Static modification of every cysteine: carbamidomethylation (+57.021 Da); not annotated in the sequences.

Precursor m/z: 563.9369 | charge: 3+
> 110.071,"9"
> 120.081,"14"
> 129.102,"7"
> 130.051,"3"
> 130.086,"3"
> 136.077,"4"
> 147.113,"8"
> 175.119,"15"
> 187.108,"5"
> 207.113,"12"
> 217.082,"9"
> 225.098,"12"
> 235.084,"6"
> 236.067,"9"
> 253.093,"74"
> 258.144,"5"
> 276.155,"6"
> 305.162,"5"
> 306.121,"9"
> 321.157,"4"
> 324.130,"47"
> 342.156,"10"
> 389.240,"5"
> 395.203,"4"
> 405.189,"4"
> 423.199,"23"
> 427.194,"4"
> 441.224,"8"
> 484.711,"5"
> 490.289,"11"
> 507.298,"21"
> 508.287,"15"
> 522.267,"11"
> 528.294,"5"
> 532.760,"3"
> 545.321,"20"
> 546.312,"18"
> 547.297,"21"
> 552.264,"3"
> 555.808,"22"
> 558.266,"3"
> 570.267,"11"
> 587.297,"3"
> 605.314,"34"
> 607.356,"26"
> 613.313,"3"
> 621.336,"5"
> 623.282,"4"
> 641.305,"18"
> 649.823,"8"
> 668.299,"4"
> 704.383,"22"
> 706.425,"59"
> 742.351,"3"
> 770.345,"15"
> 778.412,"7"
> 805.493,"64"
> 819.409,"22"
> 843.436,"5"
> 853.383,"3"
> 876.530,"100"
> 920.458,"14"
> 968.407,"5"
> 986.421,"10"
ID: FGHVEAETDVDTLEK
Chance of being right: 99%
Other contenders: none close
Formula: C73H112N18O28; Cleavages seen: 12 of 14; Observed mass: 1688.789 Da; Residues whose order the peaks leave open: F1-H3
Peak labels:
> 110.071,"9" [immonium H]
> 120.081,"14" [immonium F]
> 129.102,"7" [y1-H2O]
> 130.051,"3" [none]
> 130.086,"3" [y1-NH3]
> 136.077,"4" [none]
> 147.113,"8" [y1]
> 175.119,"15" [none]
> 187.108,"5" [none]
> 207.113,"12" [none]
> 217.082,"9" [none]
> 225.098,"12" [none]
> 235.084,"6" [none]
> 236.067,"9" [none]
> 253.093,"74" [none]
> 258.144,"5" [y2-H2O]
> 276.155,"6" [y2]
> 305.162,"5" [none]
> 306.121,"9" [none]
> 321.157,"4" [b6++]
> 324.130,"47" [none]
> 342.156,"10" [b3]
> 389.240,"5" [y3]
> 395.203,"4" [none]
> 405.189,"4" [none]
> 423.199,"23" [none]
> 427.194,"4" [b8-H2O++]
> 441.224,"8" [b4]
> 484.711,"5" [b9-H2O++]
> 490.289,"11" [y4]
> 507.298,"21" [none]
> 508.287,"15" [none]
> 522.267,"11" [none]
> 528.294,"5" [none]
> 532.760,"3" [none]
> 545.321,"20" [none]
> 546.312,"18" [none]
> 547.297,"21" [none]
> 552.264,"3" [none]
> 555.808,"22" [none]
> 558.266,"3" [precursor-NH3+++]
> 570.267,"11" [b5]
> 587.297,"3" [y5-H2O]
> 605.314,"34" [y5]
> 607.356,"26" [none]
> 613.313,"3" [a6]
> 621.336,"5" [none]
> 623.282,"4" [none]
> 641.305,"18" [b6]
> 649.823,"8" [none]
> 668.299,"4" [none]
> 704.383,"22" [y6]
> 706.425,"59" [none]
> 742.351,"3" [a7]
> 770.345,"15" [b7]
> 778.412,"7" [none]
> 805.493,"64" [none]
> 819.409,"22" [y7]
> 843.436,"5" [none]
> 853.383,"3" [b8-H2O]
> 876.530,"100" [none]
> 920.458,"14" [y8]
> 968.407,"5" [b9-H2O]
> 986.421,"10" [b9]
Likely also present: DHAVVVGIYR, 2+, precursor 564.81. Ions: y1 175.119, b2 253.093, b3 324.130, b4 423.199, y4 508.287, b5 522.267, y5 607.356, b6 621.336, y6 706.425, y7 805.493, y8 876.530

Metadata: The sample was taken from Scophthalmus maximus. The sample: material: liver lipid droplets; time: 48 hours post-injection; treatment: PBS injection (control). Proteolysis was carried out with trypsin. Fragment spectra were generated by HCD and measured on Q Exactive HF.